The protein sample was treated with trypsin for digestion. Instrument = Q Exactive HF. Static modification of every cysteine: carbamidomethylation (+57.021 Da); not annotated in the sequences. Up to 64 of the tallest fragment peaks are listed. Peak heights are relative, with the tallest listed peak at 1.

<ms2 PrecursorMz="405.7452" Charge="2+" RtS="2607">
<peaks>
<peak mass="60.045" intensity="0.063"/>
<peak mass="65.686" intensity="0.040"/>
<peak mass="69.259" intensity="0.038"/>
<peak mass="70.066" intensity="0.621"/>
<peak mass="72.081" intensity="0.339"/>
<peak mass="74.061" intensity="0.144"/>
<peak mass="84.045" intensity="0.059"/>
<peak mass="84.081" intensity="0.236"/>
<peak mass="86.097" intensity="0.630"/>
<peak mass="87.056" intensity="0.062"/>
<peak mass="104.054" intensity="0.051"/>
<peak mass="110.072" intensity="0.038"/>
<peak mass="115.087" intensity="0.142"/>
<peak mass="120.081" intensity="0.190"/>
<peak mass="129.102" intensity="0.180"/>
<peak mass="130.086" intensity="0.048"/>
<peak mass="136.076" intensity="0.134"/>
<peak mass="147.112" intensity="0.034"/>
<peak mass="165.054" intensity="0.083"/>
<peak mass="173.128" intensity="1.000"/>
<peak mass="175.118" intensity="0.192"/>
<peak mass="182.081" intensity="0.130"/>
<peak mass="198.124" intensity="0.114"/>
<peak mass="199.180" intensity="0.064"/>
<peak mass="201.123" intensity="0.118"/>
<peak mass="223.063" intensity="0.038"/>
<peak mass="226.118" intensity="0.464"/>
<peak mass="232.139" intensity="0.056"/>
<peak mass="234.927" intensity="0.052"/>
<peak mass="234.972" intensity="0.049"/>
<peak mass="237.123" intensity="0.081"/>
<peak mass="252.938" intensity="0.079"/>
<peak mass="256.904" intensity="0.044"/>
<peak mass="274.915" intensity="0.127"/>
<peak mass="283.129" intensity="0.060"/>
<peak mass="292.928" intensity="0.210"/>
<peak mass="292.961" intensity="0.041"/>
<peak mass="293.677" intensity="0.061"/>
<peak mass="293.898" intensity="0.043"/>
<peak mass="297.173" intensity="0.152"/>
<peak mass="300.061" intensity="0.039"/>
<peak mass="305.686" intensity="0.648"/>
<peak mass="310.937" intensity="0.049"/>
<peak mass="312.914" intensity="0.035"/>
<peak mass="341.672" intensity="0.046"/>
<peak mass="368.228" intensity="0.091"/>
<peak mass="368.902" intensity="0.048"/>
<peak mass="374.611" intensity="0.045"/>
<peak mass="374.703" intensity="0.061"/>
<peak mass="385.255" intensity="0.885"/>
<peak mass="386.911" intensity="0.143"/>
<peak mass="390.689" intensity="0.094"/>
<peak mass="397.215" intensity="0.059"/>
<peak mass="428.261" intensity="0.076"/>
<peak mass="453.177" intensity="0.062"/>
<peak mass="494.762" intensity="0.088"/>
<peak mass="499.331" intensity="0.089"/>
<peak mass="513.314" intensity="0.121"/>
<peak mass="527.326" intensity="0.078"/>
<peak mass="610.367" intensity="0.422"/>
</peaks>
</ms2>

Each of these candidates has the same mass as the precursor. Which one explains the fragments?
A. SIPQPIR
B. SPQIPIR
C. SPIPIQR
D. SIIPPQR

A fits best.

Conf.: 0.95
Fragment matches: 60.045: a1; 70.066: imm(P); 84.045: imm(Q-NH3); 86.097: imm(L/I); 173.128: a2; 175.118: y1; 198.124: internal PQ-CO; 201.123: b2; 226.118: internal PQ; 297.173: y5-NH3++; 305.686: y5++; 368.228: y3-NH3; 385.255: y3; 513.314: y4; 610.367: y5